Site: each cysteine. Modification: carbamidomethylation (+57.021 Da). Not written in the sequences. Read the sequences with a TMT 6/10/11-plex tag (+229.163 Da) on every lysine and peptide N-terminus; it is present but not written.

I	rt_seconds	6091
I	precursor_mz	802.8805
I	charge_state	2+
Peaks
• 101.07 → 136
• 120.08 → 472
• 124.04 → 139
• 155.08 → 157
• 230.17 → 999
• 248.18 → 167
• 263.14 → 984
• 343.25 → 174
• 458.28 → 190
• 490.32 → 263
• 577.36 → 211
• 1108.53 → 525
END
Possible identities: {"LFSCQQDFSPF": "very high"}
Elemental formula: C71[13C]4H106N15[15N]O21S
Monoisotopic mass: 1603.7544 Da
Error: -4.9 ppm
Matched intensity: 85%
Bond coverage: 5 of 10
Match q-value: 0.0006
Protein: Homogentisate 1,2-dioxygenase (hgd, Q6P2V4)
Protein's organism: Danio rerio
Neutral mass: 1603.746 Da
Peptide ends: one end was not made by the enzyme
Peak assignments:
263.14,y2
343.25,b1
490.32,b2
577.36,b3
1108.53,b7
101.07,imm. Q
120.08,imm. F
230.17,tag ion

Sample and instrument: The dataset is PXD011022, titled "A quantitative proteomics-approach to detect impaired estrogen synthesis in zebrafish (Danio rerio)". Taxonomy: Danio rerio. Sample details: material: liver; time: 21 days exposure. Enzyme used for proteolysis: trypsin. Mass spectrometer used: Q Exactive.